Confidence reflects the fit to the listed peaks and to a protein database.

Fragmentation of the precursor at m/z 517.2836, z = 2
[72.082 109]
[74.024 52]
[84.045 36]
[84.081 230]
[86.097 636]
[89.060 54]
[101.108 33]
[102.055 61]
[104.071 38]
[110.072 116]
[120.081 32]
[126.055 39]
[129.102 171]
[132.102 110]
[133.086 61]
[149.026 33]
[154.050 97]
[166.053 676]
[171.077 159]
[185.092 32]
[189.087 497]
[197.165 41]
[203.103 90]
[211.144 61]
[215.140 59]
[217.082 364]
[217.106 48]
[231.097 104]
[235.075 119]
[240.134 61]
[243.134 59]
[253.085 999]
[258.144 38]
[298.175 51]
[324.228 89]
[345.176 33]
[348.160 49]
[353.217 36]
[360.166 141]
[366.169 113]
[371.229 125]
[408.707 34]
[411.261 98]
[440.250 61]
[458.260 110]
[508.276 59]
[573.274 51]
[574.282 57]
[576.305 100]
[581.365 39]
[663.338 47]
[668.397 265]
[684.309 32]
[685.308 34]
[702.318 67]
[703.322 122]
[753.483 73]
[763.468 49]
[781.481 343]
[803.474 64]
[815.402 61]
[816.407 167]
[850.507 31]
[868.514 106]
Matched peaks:
- 166.05: y1
- 253.09: y2
- 366.17: y3
- 576.31: y5
- 663.34: y6
- 258.14: b2
- 371.23: b3
- 458.26: b4
- 668.40: b6
- 781.48: b7
- 868.51: b8
- 189.09: y2-CH4SO
- 235.08: y2-H2O
- 348.16: y3-H2O
- 240.13: b2-H2O
- 353.22: b3-H2O
- 440.25: b4-H2O
- 763.47: b7-H2O
- 850.51: b8-H2O
- 101.11: a1
- 753.48: a7
- 508.28: precursor-H2O 2+
- 185.09: internal SP
- 211.14: internal PL
- 215.14: internal EI-CO
- 243.13: internal EI
- 298.18: internal ISP
- 324.23: internal PLL
- 411.26: internal ISPL
- 84.05: immonium E-H2O
- 84.08: immonium K-NH3
- 86.10: immonium L/I
- 102.06: immonium E
Suggested sequence: KEISPLLSM[+15.9949]
Match confidence: very high, 99%
Could also be: -
Modifications: oxidation on M9
Mass error: +0.1 ppm
Matched intensity: 67%
Cleavages seen: 6 of 8
Taxon: Homo sapiens
Precursor neutral mass: 1032.553 Da
Residues the ladder does not order: K1-E2, P5-L6
Likely co-fragmented peptide: SEIENVHGF, 2+, precursor 516.24. Ions: b2 217.08, y3 360.17, y5 573.27, y6 702.32, y7 815.40

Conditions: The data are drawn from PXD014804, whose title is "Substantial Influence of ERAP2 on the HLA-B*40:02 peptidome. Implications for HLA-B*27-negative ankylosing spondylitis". The sample under study is from Homo sapiens. Sample conditions: strain: HMy2.C1R transfected with HLA-B*40:02; material: B lymphoblastoid cells; extract: HLA class I-bound peptides (W6/32 immunoaffinity, acid elution). Note that the peptides were measured with no protease digestion. For these measurements the instrument was Q Exactive and fragmentation was done by HCD.